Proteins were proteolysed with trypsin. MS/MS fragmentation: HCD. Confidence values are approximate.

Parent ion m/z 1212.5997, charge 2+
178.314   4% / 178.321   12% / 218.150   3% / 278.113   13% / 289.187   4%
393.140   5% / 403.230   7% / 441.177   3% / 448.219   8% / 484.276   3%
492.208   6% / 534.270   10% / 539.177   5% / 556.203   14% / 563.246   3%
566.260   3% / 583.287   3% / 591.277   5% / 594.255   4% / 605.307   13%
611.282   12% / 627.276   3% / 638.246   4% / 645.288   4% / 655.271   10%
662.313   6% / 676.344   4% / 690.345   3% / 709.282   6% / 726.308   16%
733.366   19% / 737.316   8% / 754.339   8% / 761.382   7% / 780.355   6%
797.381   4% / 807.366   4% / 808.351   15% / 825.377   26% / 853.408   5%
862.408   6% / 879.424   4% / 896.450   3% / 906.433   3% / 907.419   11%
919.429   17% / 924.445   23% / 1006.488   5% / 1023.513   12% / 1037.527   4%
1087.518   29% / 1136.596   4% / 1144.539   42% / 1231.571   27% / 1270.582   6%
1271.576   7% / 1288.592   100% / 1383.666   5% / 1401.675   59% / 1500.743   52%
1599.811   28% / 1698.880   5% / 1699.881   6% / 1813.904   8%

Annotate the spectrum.
y2: 218.15
internal-YN: 278.11
y3: 289.19
internal-NYD: 393.14
y4: 403.23
internal-YNY: 441.18
b4: 448.22
internal-NYDV: 492.21
y5: 534.27
internal-YNYD: 556.20
a5: 583.29
b5-NH3: 594.26
y6: 605.31
b5: 611.28
y7: 676.34
b6-NH3: 709.28
b6: 726.31
y8: 733.37
a7: 797.38
b7-H2O: 807.37
b7-NH3: 808.35
b7: 825.38
y9: 862.41
a8: 896.45
b8-H2O: 906.43
b8-NH3: 907.42
y10: 919.43
b8: 924.45
b9-NH3: 1006.49
b9: 1023.51
y12: 1087.52
b10: 1136.60
y13: 1144.54
y14: 1231.57
y15-H2O: 1270.58
y15-NH3: 1271.58
y15: 1288.59
y16-H2O: 1383.67
y16: 1401.68
y17: 1500.74
y18: 1599.81
y19: 1698.88
y19 13C: 1699.88
y20: 1813.90

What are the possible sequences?
AVYNYDVVVLGSGPAGEGAAMNAAK
P(correct): 99%

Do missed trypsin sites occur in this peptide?
Missed cleavages: none.

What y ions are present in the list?
y2, y3, y4, y5, y6, y7, y8, y9, y10, y12, y13, y14, y15, y16, y17, y18, y19 and y20.